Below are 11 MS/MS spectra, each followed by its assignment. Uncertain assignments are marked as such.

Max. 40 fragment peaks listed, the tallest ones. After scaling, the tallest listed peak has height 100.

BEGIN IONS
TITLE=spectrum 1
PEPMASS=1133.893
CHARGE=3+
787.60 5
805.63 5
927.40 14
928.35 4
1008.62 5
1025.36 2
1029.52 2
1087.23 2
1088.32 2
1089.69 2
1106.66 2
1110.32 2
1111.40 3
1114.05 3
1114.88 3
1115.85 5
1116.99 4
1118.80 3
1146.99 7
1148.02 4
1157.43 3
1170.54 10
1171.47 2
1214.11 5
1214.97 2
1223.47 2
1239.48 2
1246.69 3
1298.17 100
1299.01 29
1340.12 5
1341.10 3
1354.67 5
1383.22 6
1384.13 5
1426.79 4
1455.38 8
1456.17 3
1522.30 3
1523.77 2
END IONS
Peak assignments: 1170.54 (y23²⁺); 1214.11 (y24²⁺); 1298.17 (y26²⁺); 1354.67 (y27²⁺); 1383.22 (y28²⁺); 1426.79 (y29²⁺); 1157.43 (b12); 927.40 (b20²⁺); 1455.38 (y30²⁺ or b16)
Peptide call: DYVIGSGLPASPGAAVGQ[Deamidated]LVFSAEDAEAWHAQGK
How sure: uncertain, 45%
Also possible: DYVIGSGLPASPGAAVGQLVFSAEDAEAWHAQ[Deamidated]GK (outside chance, 25%)
The doubt is over which residue is modified.

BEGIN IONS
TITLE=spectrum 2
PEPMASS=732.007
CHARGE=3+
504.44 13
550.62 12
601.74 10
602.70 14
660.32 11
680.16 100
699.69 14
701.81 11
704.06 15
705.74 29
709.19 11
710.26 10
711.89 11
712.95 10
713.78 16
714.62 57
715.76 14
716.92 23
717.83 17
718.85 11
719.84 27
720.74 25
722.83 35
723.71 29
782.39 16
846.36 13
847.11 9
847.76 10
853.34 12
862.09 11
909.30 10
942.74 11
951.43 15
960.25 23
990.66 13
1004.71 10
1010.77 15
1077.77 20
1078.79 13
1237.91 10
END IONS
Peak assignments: 504.44 (y4); 990.66 (y8); 1077.77 (y9); 704.06 (y12²⁺); 853.34 (y16²⁺); 1004.71 (b9); 846.36 (b15²⁺); 960.25 (b17²⁺); 1010.77 (b18²⁺); 550.62 (b10-H2O²⁺); 709.19 (b13-H2O²⁺); 1078.79 (y9 iso1)
Peptide call: DRW[Dioxidation]GGLATDISDDQQDITR
How sure: favoured, 75%

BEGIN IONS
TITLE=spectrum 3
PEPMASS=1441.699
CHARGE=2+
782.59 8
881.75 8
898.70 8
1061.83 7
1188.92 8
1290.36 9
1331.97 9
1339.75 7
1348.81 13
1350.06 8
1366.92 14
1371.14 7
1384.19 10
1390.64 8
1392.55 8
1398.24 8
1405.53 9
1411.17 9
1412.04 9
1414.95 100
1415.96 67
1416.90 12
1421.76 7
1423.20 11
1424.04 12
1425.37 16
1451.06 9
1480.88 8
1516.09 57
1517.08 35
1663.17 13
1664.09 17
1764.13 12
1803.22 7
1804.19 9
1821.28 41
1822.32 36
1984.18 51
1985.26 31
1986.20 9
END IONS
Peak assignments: 1188.92 (y10); 1414.95 (y12); 1516.09 (y13); 1663.17 (y14); 1764.13 (y15); 1821.28 (y16); 1984.18 (y17); 898.70 (b9); 1061.83 (b10); 1366.92 (b13); 1803.22 (y16-H2O); 782.59 (b8-NH3); 881.75 (b9-NH3); 1348.81 (b13-H2O); 1415.96 (y12 iso1); 1517.08 (y13 iso1); 1664.09 (y14 iso1); 1822.32 (y16 iso1); 1985.26 (y17 iso1)
Peptide call: ATDLNQGVVYGTFTPETQEDEALINR via the M+1 peak
How sure: probable, 90%
Modifications: none

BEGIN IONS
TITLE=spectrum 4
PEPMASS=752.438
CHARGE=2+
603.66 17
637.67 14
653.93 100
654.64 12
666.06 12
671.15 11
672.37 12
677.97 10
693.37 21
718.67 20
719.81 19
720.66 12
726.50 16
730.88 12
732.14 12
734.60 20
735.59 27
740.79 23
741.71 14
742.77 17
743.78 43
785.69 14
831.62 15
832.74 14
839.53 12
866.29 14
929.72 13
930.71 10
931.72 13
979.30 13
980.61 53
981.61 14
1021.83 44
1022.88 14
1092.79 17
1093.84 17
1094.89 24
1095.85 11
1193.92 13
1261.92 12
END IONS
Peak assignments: 718.67 (y6); 831.62 (y7); 672.37 (b6); 785.69 (b7); 654.64 (b6-H2O)
Peptide call: NPVVYVLPM[Oxidation]LTIK via the M+1 peak
How sure: uncertain, 50%

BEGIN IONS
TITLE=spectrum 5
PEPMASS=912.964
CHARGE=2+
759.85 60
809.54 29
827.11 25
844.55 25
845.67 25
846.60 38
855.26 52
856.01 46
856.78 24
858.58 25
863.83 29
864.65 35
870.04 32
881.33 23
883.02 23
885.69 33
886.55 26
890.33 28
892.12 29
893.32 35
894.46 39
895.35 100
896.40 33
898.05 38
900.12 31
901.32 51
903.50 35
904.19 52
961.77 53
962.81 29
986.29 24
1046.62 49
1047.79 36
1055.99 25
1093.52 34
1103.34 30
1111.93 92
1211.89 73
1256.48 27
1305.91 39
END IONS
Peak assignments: no assignments
Peptide call: unassigned

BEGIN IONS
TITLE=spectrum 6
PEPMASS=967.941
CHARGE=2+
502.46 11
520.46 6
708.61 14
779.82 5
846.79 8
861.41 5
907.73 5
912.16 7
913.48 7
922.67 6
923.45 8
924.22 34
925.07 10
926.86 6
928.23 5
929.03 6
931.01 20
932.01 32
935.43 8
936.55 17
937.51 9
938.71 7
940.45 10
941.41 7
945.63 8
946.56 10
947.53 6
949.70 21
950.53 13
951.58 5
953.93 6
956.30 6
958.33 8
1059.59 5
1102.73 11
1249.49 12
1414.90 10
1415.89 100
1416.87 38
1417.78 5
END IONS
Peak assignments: no assignments
Peptide call: no confident match

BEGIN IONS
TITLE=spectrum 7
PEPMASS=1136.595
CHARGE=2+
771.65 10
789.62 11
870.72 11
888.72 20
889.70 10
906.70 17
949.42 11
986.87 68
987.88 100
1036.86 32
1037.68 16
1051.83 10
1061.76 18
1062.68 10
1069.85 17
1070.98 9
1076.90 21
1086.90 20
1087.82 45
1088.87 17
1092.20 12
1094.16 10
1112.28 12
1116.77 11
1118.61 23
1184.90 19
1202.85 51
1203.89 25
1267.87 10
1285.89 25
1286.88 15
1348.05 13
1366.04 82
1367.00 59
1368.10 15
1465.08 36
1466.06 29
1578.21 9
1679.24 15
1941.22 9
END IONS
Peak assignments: 986.87 (y10); 1087.82 (y11); 1202.85 (y12); 1366.04 (y13); 1465.08 (y14); 1578.21 (y15); 1679.24 (y16); 906.70 (b9); 1069.85 (b10); 1184.90 (b11); 1285.89 (b12); 1941.22 (b19); 1348.05 (y13-H2O); 1076.90 (y21-H2O²⁺); 888.72 (b9-H2O); 1051.83 (b10-H2O); 1267.87 (b12-H2O); 789.62 (b8-H2O or y15²⁺); 1070.98 (b10 iso1); 1088.87 (y11 iso1); 1203.89 (y12 iso1); 1286.88 (b12 iso1); 1367.00 (y13 iso1); 1466.06 (y14 iso1)
Peptide call: TSAGLYTLVYDTPEGTTAVLAK via the M+1 peak
How sure: probable, 90%
Modifications: none

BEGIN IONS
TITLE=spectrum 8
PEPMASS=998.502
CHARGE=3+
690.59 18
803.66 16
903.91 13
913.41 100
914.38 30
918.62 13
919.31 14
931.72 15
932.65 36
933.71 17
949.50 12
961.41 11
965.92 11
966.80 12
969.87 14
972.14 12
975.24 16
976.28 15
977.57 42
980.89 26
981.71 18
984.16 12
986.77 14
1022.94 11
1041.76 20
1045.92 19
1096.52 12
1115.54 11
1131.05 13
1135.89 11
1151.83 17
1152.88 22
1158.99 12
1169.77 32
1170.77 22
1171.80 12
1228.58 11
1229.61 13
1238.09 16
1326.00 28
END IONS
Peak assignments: 690.59 (y6); 803.66 (y7); 932.65 (y8); 1158.99 (y10); 913.41 (y16²⁺); 1115.54 (y20²⁺); 1238.09 (y23²⁺); 1169.77 (b11); 918.62 (b17²⁺); 975.24 (b18²⁺); 1096.52 (b20²⁺); 1152.88 (b21²⁺); 1022.94 (b19-H2O²⁺); 1041.76 (b9 or y19²⁺); 933.71 (y8 iso1); 1170.77 (b11 iso1)
Peptide call: SFWVGSTFEGAPLEQQALLELEDTGLR
How sure: probable, 90%
Modifications: none; Specificity: one end was not made by the enzyme

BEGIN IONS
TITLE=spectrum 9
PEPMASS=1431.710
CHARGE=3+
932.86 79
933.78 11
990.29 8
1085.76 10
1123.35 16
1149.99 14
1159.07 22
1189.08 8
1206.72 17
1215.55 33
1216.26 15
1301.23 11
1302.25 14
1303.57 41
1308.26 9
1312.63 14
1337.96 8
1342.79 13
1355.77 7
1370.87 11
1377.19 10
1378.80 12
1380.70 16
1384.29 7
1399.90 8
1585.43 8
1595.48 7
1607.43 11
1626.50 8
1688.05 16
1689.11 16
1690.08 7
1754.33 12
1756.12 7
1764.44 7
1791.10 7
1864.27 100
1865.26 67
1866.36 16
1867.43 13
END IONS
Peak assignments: 1864.27 (y16); 932.86 (y16²⁺); 1123.35 (b20²⁺); 1159.07 (b21²⁺); 1215.55 (b22²⁺); 1312.63 (b24²⁺); 1377.19 (b25²⁺); 1149.99 (b21-H2O²⁺); 1206.72 (b22-H2O²⁺); 1865.26 (y16 iso1)
Peptide call: NN[Deamidated]VENHPTPPTEEIDPEFLAALPPELQAEVLEQQQAQR
How sure: outside chance, 15%
Also possible: NNVEN[Deamidated]HPTPPTEEIDPEFLAALPPELQAEVLEQQQAQR (outside chance, 15%); NNVENHPTPPTEEIDPEFLAALPPELQAEVLEQQQAQR via the M+1 peak (outside chance, 10%); N[Deamidated]NVENHPTPPTEEIDPEFLAALPPELQAEVLEQQQAQR (outside chance, 5%)

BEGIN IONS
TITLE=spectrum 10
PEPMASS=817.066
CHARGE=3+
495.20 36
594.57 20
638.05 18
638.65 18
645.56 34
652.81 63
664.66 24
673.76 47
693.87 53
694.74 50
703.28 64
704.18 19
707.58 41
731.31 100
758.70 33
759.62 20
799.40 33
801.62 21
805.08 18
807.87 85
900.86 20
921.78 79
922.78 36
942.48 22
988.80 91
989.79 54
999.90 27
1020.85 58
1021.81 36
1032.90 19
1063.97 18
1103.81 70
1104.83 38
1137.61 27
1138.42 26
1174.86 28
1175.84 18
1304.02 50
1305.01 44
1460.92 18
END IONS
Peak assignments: 988.80 (y8); 495.20 (y8²⁺); 1103.81 (y9); 1174.86 (y10); 638.05 (b11²⁺); 673.76 (b12²⁺); 1460.92 (b13); 731.31 (b13²⁺); 900.86 (b16²⁺); 1137.61 (b20²⁺); 664.66 (b12-H2O²⁺); 989.79 (y8 iso1); 1104.83 (y9 iso1); 1175.84 (y10 iso1)
Peptide call: GQEKEEETTELADPEIIDFVR via the M+1 peak
How sure: favoured, 70%

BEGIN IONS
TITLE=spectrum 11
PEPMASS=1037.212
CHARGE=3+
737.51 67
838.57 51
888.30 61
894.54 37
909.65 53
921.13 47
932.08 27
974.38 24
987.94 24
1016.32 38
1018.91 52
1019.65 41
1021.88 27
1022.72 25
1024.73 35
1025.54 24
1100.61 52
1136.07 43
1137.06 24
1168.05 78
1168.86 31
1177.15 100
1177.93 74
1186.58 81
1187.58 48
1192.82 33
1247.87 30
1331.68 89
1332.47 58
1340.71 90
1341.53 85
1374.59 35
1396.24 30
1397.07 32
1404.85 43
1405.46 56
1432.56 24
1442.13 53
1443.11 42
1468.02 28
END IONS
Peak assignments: 737.51 (y7); 838.57 (y8); 909.65 (y9); 1022.72 (y10); 1192.82 (y12); 1136.07 (b21²⁺); 1186.58 (b22²⁺); 1374.59 (b26²⁺)
Peptide call: LLDQSSVTHLYAITPYIGLLATGM[Oxidation]TADAR via the M+2 peak
How sure: favoured, 70%
Also possible: LLDQ[Deamidated]SSVTHLYAITPYIGLLATGM[Oxidation]TADAR via the M+1 peak (outside chance, 10%)
The 1 Da shift has two readings: isotope or deamidation.
Protein match: Proteasome subunit alpha type (SELMODRAFT_272088, D8T290)

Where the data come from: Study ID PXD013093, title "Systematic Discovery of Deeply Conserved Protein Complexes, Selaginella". Species sampled: Selaginella moellendorffii. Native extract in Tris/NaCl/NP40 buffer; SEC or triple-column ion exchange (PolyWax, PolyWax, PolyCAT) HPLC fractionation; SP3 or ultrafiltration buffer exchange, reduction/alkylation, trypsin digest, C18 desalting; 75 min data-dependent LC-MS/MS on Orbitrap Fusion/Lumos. The digest was prepared with trypsin. Analysis was carried out on Orbitrap Fusion Lumos. Fragments were measured at unit resolution, so match them within 0.5 m/z.